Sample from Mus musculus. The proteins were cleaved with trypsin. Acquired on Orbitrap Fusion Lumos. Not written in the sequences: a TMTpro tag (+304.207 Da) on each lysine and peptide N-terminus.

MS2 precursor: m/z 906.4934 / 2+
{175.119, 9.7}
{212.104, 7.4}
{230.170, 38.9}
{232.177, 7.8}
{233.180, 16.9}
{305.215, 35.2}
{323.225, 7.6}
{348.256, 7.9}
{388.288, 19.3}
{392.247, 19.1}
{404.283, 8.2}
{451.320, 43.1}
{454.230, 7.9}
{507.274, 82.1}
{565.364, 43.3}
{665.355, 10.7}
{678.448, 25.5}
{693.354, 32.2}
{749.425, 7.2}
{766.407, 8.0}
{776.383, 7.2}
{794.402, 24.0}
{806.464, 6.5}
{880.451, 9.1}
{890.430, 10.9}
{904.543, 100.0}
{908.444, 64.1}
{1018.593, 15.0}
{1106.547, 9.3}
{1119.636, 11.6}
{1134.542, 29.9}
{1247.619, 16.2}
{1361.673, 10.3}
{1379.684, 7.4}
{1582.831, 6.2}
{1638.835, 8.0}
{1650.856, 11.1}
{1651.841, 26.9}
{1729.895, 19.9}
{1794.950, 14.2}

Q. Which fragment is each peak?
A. NP internal at 212.104 | intact tag at 305.215 | b1 at 392.247 | y1 at 451.320 | NPEI internal at 454.230 | b2 at 507.274 | y2 at 565.364 | a3 at 665.355 | y3 at 678.448 | b3 at 693.354 | a4 at 766.407 | b4 at 794.402 | a5 at 880.451 | b5-H2O at 890.430 | y5 at 904.543 | b5 at 908.444 | y6 at 1018.593 | a7 at 1106.547 | y7 at 1119.636 | b7 at 1134.542 | b8 at 1247.619 | b9 at 1361.673

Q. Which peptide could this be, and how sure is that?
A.
1. SDWTNPEINK (confidence 0.99)

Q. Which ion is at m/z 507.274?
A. m/z 507.274 represents b2, namely the first 2 residues (SD), charge 1+.

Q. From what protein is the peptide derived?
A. ER membrane protein complex subunit 8 (Emc8, O70378), residues 192 to 201 (shared; other genes: 1).

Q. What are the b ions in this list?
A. b1, b2, b3, b4, b5, b7, b8 and b9.

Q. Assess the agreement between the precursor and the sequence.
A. The calculated m/z is 906.4928, so the error is +0.7 ppm.